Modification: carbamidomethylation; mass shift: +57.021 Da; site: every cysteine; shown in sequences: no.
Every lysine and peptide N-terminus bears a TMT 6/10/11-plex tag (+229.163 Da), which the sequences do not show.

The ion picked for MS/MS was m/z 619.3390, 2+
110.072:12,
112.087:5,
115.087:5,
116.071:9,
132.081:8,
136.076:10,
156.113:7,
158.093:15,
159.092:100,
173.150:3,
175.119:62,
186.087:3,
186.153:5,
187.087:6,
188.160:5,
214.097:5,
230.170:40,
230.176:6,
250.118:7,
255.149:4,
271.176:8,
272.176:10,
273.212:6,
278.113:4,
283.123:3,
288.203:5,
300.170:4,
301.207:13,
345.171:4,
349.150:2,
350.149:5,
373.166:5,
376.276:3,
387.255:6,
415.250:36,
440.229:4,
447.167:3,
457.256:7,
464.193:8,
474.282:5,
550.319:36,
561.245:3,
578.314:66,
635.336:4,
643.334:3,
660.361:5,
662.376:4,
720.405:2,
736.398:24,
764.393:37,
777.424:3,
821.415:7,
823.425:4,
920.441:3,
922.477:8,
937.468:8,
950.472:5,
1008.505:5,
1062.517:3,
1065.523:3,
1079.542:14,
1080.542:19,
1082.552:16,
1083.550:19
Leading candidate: ANYWWLR
Estimated confidence: 99%
Lower-ranked matches: none close
Molecular formula: C58[13C]4H85N14[15N]O12
Calculated mass: 1236.6607 Da
Precursor mass error: +2.2 ppm
Bond coverage: 6 of 6
From protein: Bifunctional purine biosynthesis protein ATIC (ATIC, P31939)
Residues: 462-468
Observed mass: 1236.663 Da
Labelled peaks: 112.087 is imm(R-17), 136.076 is imm(Y), 158.093 is y1-17, 159.092 is imm(W), 175.119 is y1, 230.170 is cleaved tag, 250.118 is int(NY-28), 271.176 is y2-17, 272.176 is int(WL-28), 273.212 is a1, 278.113 is int(NY), 288.203 is y2, 300.170 is int(WL), 301.207 is b1, 345.171 is int(WW-28), 350.149 is int(YW), 373.166 is int(WW), 387.255 is a2, 415.250 is b2, 457.256 is y3-17, 464.193 is int(NYW), 474.282 is y3, 550.319 is a3, 578.314 is b3, 643.334 is y4-17, 660.361 is y4, 736.398 is a4, 764.393 is b4, 823.425 is y5, 920.441 is y6-17, 922.477 is a5, 937.468 is y6, 950.472 is b5

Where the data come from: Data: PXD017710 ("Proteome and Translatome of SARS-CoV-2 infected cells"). The sample under study is from Homo sapiens. The sample: run type: fraction series; material: cells; fraction: 7. The sample was digested using trypsin. Instrument = Q Exactive HF; fragmentation = HCD.